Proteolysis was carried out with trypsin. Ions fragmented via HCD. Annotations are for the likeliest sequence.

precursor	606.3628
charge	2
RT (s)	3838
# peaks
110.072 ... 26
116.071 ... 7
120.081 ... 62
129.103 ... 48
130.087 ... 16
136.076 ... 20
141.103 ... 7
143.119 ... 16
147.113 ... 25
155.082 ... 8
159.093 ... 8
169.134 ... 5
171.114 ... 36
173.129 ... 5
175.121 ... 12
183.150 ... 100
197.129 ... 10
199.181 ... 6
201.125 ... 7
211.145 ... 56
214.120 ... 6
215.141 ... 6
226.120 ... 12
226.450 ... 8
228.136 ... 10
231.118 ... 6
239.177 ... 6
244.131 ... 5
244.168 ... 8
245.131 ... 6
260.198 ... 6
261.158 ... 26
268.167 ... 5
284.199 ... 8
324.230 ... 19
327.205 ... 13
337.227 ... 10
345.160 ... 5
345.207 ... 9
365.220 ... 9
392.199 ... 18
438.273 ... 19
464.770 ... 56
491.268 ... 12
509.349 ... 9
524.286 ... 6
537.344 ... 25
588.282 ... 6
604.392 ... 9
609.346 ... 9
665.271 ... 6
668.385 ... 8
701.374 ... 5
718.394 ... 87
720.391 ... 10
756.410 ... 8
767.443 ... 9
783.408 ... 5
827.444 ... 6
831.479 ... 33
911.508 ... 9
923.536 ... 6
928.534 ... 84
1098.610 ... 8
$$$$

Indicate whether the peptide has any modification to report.
No.

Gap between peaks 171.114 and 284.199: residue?
The distance between the peaks is 113.085, which fits the residue mass of leucine or isoleucine (L/I), 113.084.

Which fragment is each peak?
147.113 [y1+] | 261.158 [y2+] | 392.199 [y3+] | 491.268 [y4+] | 718.394 [y6+] | 831.479 [y7+] | 928.534 [y8+] | 464.770 [y8++] | 171.114 [b2+] | 284.199 [b3+] | 129.103 [y1-H2O+] | 130.087 [y1-NH3+] | 244.131 [y2-NH3+] | 588.282 [y5-NH3+] | 701.374 [y6-NH3+] | 911.508 [y8-NH3+] | 143.119 [a2+] | 268.167 [int. GLP] | 324.230 [int. LPI] | 327.205 [int. LNV] | 345.160 [int. NVM] | 438.273 [int. PILN] | 537.344 [int. PILNV] | 668.385 [int. PILNVM]

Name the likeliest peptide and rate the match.
LGLPILNVMNK
Estimated confidence: secure

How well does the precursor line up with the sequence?
theoretical_mz=606.3627; error=+0.2 ppm.

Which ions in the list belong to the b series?
b2 and b3.